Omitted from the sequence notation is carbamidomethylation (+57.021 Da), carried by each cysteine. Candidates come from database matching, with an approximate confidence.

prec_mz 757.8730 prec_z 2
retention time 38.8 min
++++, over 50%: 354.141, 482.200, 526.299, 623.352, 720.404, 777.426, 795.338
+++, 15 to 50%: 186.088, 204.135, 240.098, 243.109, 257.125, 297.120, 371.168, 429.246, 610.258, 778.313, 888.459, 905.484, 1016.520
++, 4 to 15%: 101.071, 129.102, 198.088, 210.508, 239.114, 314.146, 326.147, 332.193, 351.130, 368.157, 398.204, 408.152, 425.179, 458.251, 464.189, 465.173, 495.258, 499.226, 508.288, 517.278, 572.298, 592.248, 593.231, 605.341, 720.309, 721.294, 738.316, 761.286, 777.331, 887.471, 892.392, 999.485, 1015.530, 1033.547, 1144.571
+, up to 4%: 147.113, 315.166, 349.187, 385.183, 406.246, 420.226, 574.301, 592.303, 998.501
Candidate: [Gln->pyro-Glu]-QGGQQQQGPPPPQGK [0.99]
Modifications: cyclisation to pyroglutamate on the N-terminus
Calculated monoisotopic mass: 1513.7274 Da
Matched intensity: 85%
Organism: Homo sapiens
Marked peaks:
y1 +K 147.11
y2 +G 204.14
y3 +Q 332.19
y4 +P 429.25
y5 +P 526.30
y6 +P 623.35
y7 +P 720.40
y8 +G 777.43
y9 +Q 905.48
y10 +Q 1033.55
y10(2+) 517.28
b4 354.14
b5 +Q 482.20
b6 +Q 610.26
b7 +Q 738.32
b8 +G 795.34
b9 +P 892.39
y1-18 129.10
y3-17 315.17
y9-17 888.46
y10-17 1016.52
y11-17 1144.57
b5-18 464.19
b5-17 465.17
b6-18 592.25
b6-17 593.23
b7-18 720.31
b7-17 721.29
b8-18 777.33
b8-17 778.31
a3 198.09
a4 326.15
internal GQ 186.09
internal GGQ 243.11
internal QQ 257.13
internal GQQ 314.15
internal GPPP 349.19
internal GGQQ 371.17
internal QQQ 385.18
internal PPPQ 420.23
internal PPPPQG 574.30
immonium Q 101.07

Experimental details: The sample originates from Homo sapiens. The data were collected using HCD fragmentation.